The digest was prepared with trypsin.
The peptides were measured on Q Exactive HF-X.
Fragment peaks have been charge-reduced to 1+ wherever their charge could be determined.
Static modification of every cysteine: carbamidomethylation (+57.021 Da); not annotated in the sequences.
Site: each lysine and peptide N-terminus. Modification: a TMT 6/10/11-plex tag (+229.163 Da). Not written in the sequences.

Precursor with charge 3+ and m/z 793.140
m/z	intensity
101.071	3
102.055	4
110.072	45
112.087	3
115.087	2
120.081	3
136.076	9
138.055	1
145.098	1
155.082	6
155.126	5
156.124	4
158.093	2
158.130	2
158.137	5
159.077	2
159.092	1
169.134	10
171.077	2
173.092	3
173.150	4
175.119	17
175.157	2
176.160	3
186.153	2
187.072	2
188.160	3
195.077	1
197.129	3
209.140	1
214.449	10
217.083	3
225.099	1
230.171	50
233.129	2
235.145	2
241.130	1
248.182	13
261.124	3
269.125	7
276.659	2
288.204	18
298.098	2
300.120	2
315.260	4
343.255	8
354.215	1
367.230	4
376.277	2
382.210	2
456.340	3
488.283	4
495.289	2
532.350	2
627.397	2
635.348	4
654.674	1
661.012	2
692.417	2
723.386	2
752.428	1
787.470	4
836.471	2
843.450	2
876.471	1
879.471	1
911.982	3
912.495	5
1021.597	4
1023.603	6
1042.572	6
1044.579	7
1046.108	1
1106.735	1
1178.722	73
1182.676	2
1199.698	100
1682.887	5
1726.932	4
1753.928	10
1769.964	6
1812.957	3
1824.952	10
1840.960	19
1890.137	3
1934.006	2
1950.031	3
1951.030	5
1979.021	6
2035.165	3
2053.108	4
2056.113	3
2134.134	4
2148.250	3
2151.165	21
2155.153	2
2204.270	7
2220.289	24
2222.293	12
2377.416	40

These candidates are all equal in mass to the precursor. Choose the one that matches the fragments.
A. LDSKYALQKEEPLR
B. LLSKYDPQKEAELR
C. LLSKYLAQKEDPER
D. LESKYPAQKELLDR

Candidate B: LLSKYDPQKEAELR.

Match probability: 0.99
Interpreted peaks:
| m/z | ion |
|---|---|
| 175.119 | y1 |
| 288.204 | y2 |
| 488.283 | y4 |
| 1199.698 | y8 |
| 2035.165 | y13 |
| 343.255 | b1 |
| 456.340 | b2 |
| 532.350 | b5^2 |
| 1178.722 | b6 |
| 1890.137 | b10 |
| 158.093 | y1-NH3 |
| 1182.676 | y8-NH3 |
| 315.260 | a1 |
| 787.470 | p-NH3^3 |
| 2377.416 | p |
| 723.386 | internal SKYD |
| 912.495 | internal PQKEAE |
| 101.071 | Q immonium |
| 102.055 | E immonium |
| 112.087 | R-NH3 immonium |
| 136.076 | Y immonium |
| 230.171 | intact tag |